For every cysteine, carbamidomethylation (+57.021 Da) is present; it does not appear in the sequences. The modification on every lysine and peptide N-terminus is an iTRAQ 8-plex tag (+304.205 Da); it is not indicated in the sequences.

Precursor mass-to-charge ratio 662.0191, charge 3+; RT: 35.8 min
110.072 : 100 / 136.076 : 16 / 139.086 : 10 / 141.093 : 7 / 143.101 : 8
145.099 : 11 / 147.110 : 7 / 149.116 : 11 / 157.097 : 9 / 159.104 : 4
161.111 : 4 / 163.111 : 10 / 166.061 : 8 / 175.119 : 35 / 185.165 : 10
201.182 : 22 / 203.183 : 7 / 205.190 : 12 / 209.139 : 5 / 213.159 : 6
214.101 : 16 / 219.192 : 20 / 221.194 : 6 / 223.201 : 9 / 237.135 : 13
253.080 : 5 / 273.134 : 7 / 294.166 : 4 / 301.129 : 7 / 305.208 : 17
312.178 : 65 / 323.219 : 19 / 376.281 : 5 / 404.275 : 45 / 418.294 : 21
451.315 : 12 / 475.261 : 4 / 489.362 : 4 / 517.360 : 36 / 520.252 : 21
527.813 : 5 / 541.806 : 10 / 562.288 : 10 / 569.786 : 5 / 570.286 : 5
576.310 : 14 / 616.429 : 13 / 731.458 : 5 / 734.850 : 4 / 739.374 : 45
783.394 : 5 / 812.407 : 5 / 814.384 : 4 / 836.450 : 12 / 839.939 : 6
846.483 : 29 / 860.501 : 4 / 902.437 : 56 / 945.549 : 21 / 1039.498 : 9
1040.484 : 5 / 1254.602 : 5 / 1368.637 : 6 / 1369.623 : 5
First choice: VIVN[+0.9840]DVHYYTQTAR
Posterior probability: 99%
Formula: C82[13C]7H138N23[15N]O27
Calculated monoisotopic mass: 1983.0368 Da
Precursor error: -0.7 ppm
Intensity explained: 57%
Bond coverage: 11 of 13
Measured neutral mass: 1983.035 Da
Peak identities: 175.119 [y1], 475.261 [y4], 576.310 [y5], 739.374 [y6], 902.437 [y7], 1039.498 [y8], 520.252 [y8^2+], 569.786 [y9^2+], 1368.637 [y11], 404.275 [b1], 517.360 [b2], 616.429 [b3], 731.458 [b4], 846.483 [b5], 945.549 [b6], 541.806 [b7^2+], 376.281 [a1], 489.362 [a2], 185.165 [int(IV-28)], 209.139 [int(VH-28)], 213.159 [int(IV)], 237.135 [int(VH)], 273.134 [int(HY-28)], 301.129 [int(HY)], 110.072 [imm H], 136.076 [imm Y], 570.286 [y9^2+ isotope]

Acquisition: Origin (species): Penaeus vannamei. Shrimp (Penaeus vannamei) were injected with dsRNA against interferon regulatory factor (PvIRF) or control EGFP dsRNA, then infected with white spot syndrome virus 12 h later. Hepatopancreas was collected 12 h after infection, pooled into three subgroups per group, and profiled by iTRAQ quantitative proteomics. The sample: material: hepatopancreas; treatment: white spot syndrome virus infection; time: 12 h post infection. Proteolysis was carried out with trypsin. The measurements were made on Q Exactive HF.